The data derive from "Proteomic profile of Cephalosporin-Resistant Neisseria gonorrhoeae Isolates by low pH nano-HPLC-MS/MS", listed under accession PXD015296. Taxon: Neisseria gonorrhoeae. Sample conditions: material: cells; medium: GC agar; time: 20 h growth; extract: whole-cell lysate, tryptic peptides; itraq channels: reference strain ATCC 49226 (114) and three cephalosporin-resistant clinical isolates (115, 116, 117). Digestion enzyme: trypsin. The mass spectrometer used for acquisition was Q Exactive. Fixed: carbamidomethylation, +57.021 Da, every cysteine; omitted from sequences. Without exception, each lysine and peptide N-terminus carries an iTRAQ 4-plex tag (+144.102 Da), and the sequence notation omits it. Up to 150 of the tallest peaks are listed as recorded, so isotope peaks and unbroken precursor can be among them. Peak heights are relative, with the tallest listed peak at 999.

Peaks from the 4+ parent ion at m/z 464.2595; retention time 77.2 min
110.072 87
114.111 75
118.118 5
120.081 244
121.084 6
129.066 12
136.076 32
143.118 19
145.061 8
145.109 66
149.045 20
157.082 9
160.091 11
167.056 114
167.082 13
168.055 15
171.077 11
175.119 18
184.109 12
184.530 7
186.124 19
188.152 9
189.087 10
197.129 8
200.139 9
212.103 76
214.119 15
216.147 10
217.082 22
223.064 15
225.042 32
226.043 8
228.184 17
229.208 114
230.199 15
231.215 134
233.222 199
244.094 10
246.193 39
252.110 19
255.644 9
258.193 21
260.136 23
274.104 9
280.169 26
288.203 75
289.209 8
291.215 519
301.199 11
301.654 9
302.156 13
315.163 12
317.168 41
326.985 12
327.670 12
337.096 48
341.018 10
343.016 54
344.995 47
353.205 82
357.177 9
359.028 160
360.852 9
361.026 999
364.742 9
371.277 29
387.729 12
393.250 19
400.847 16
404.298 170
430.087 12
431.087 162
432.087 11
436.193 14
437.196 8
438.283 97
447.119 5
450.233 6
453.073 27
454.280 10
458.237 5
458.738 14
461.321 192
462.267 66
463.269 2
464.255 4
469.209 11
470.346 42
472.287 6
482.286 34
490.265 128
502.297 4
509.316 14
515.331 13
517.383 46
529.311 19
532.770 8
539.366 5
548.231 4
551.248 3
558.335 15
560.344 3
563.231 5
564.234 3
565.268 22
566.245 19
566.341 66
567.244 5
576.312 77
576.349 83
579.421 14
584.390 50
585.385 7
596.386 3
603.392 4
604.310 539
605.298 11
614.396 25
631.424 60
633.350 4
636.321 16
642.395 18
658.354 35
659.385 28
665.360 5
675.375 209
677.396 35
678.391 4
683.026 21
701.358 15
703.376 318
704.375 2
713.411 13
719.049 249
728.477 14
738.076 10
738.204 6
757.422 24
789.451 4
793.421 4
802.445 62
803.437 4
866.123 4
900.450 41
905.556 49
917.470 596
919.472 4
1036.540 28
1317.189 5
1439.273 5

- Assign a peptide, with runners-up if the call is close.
  AHHNVVDFLTDGLK (confidence 0.99)

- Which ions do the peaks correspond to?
  917.470 b7+
604.310 b4+
291.215 y1+
703.376 b5+
120.081 imm. F
461.321 y3+
404.298 y2+
490.265 b3+
110.072 imm. H
576.349 y4+
353.205 b2+
576.312 a4+
114.111 reporter
462.267 a3+
145.109 whole tag
802.445 b6+
900.450 b7-NH3+
677.396 y5+
659.385 y5-H2O+
217.082 internal TD
186.124 internal NV-CO
252.110 internal HN
558.335 y4-H2O+
214.119 internal NV
216.147 b1+
189.087 internal TD-CO
274.104 internal TDG
188.152 a1+
532.770 b8++
450.233 b7-H2O++
121.084 imm. F isotope
704.375 b5+ isotope
463.269 a3+ isotope

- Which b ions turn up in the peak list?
  b1, b2, b3, b4, b5, b6, b7 and b8.